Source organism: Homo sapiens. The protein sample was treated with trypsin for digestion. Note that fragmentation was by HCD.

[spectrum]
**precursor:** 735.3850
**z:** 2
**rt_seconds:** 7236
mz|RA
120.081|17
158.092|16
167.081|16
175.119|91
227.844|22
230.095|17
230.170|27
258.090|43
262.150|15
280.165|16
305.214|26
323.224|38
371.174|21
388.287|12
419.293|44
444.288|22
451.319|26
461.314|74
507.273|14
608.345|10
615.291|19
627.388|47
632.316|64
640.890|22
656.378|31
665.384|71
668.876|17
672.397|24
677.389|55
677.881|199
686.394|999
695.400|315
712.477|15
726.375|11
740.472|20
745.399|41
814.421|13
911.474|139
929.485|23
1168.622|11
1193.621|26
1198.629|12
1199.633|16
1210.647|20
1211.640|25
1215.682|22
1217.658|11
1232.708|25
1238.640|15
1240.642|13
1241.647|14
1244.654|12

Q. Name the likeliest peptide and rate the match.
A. [TMTpro]-RPS[Phospho]LPC[Carbamidomethyl]ISR
How sure: almost certain, 99%

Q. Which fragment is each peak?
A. p-H3PO4++ at 686.394; y8-H3PO4 at 911.474; y1 at 175.119; b1 at 461.314; y5 at 632.316; b3-H3PO4 at 627.388; internal PC[Carbamidomethyl] at 258.090; y6 at 745.399; intact tag at 305.214; internal LPC[Carbamidomethyl] at 371.174; b4-H3PO4 at 740.472; y5-NH3 at 615.291; internal PC[Carbamidomethyl]-CO at 230.095; y1-NH3 at 158.092; y2 at 262.150; y7-H3PO4 at 814.421; p-H2O++ at 726.375

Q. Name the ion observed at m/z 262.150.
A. The peak at m/z 262.150 comes from y2, that is, the last 2 residues (SR), charge 1+.